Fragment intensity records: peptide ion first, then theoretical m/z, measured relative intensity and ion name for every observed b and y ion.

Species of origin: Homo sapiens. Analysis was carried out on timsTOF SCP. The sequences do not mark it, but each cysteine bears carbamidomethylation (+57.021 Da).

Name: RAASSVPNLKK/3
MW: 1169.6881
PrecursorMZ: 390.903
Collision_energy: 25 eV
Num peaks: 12
275.21 40 y2
299.18 78 b3
300.20 87 y5^2
349.73 89 y6^2
386.21 36 b4
388.29 100 y3
472.28 22 y9^2
473.25 97 b5
502.33 37 y4
572.32 59 b6
599.39 86 y5
785.49 17 y7

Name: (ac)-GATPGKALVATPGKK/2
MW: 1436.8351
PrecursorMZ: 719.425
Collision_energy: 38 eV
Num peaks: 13
275.21 61 y2
332.23 57 y3
429.28 71 y4
530.33 100 y5
554.29 63 b6
601.37 28 y6
625.33 36 b7
700.44 25 y7
738.41 39 b8
813.52 37 y8
837.48 21 b9
884.56 45 y9
1009.57 36 b11

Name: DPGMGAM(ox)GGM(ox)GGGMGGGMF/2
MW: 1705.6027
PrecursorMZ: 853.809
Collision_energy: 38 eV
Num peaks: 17
297.13 78 y2
354.15 52 y3
411.17 75 y4
458.17 52 b5
468.19 100 y5
529.21 40 b6
599.23 47 y6
676.24 50 b7
713.27 24 y8
733.26 49 b8
770.30 15 y9
790.29 55 b9
937.32 56 b10
1051.36 42 b12
1296.45 46 b15
1353.47 29 b16
1410.49 22 b17

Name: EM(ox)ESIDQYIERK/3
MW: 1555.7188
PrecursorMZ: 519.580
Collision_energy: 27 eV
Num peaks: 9
418.73 45 y6^2
432.26 100 y3
476.25 64 y7^2
532.79 65 y8^2
545.34 13 y4
576.31 82 y9^2
640.83 68 y10^2
708.40 43 y5
951.49 50 y7

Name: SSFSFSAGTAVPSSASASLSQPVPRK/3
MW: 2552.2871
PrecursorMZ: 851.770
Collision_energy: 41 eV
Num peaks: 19
322.14 92 b3
400.27 81 y3
409.17 52 b4
506.30 83 y9^2
556.24 21 b5
596.39 86 y5
643.27 100 b6
714.31 26 b7
724.45 46 y6
756.41 53 y15^2
771.33 23 b8
805.95 57 y16^2
811.48 61 y7
841.47 94 y17^2
920.50 58 y19^2
956.02 99 y20^2
999.53 63 y21^2
1073.07 72 y22^2
1511.82 33 y15

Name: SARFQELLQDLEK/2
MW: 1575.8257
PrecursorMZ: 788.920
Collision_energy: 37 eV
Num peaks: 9
276.16 83 y2
462.25 85 b4
504.27 100 y4
590.30 8 b5
632.33 8 y5
719.35 66 b6
832.43 45 b7
858.49 40 y7
945.52 31 b8

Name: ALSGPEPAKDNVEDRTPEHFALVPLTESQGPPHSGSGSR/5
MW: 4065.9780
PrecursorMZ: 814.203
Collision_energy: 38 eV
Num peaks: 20
329.18 40 b4
441.21 56 y9^2
463.23 74 y5
469.73 100 y10^2
533.75 56 y11^2
540.77 78 b11^2
550.26 70 y6
641.79 49 y13^2
687.32 56 y7
692.32 86 y14^2
784.37 43 y8
797.38 66 y16^2
840.91 39 b16^2
846.92 46 y17^2
881.42 14 y9
938.44 70 y10
938.98 67 y19^2
953.96 74 b18^2
1022.49 35 b19^2
1153.53 52 y12